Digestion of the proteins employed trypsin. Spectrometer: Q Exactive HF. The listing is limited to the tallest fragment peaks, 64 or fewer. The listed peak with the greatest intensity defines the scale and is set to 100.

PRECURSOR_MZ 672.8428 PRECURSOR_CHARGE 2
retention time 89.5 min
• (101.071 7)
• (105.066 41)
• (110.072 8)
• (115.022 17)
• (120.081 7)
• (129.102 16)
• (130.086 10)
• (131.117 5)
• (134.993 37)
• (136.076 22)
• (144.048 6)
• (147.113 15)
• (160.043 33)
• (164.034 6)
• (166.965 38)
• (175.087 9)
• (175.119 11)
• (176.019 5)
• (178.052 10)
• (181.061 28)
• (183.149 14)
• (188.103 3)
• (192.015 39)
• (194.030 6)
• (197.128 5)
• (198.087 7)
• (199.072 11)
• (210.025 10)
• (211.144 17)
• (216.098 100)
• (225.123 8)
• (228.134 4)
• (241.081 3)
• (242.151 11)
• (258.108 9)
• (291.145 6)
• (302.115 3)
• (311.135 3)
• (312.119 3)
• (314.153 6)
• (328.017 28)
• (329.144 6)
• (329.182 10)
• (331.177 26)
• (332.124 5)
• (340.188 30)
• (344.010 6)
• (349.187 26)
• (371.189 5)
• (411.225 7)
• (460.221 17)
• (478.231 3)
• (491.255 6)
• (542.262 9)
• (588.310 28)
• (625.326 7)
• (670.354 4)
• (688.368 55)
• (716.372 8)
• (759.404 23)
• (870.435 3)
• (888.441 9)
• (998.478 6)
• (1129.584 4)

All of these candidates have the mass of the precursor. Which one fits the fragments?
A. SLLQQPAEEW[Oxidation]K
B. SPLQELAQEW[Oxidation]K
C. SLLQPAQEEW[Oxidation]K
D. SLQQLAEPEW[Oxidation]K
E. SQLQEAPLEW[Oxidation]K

SQLQEAPLEW[Oxidation]K (E).

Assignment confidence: probable, 90%
Ion assignments:
imm. Q 101.071
y1-H2O 129.102
y1-NH3 130.086
y1 147.113
a2 188.103
b2-H2O 198.087
b2-NH3 199.072
b2 216.098
internal QEA-H2O 311.135
internal QEA 329.144
b3 329.182
y2-H2O 331.177
internal PLE 340.188
y2 349.187
internal EAPL 411.225
y3-H2O 460.221
y3 478.231
internal PLEW[Oxidation] 542.262
y5-H2O 670.354
y5 688.368
y6 759.404
y7-H2O 870.435
y7 888.441
y9 1129.584